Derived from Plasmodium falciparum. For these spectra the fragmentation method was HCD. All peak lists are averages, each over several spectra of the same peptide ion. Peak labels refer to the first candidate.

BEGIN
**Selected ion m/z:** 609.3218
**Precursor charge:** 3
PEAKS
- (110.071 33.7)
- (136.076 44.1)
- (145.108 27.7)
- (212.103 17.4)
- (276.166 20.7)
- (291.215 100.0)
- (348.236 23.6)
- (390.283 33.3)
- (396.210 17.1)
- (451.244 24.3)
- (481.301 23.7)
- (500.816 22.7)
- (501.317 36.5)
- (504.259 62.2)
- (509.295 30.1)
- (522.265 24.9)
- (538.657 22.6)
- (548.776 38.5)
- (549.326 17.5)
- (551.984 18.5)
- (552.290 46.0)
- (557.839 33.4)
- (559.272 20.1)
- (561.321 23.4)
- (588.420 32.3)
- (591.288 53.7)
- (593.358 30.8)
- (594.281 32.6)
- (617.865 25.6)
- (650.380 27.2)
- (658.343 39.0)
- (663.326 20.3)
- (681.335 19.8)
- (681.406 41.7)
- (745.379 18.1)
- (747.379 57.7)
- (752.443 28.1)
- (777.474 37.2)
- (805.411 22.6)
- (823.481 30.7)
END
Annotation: imm(H) = 110.071; imm(Y) = 136.076; cleaved tag = 145.108; y1 = 291.215; b2 = 396.210; y2 = 451.244; y3 = 552.290; b3 = 559.272; b4 = 658.343; y4-H2O = 663.326; y4 = 681.335; b5 = 805.411
Suggested sequence: [iTRAQ4plex]-NHYVFINLETC[Carbamidomethyl]K[iTRAQ4plex]
Chance of being right: 99%
Modified residues: an iTRAQ 4-plex tag on the N-terminus, carbamidomethylation on C11 and an iTRAQ 4-plex tag on K12
Elemental formula: C77[13C]6H128N20[15N]2O22S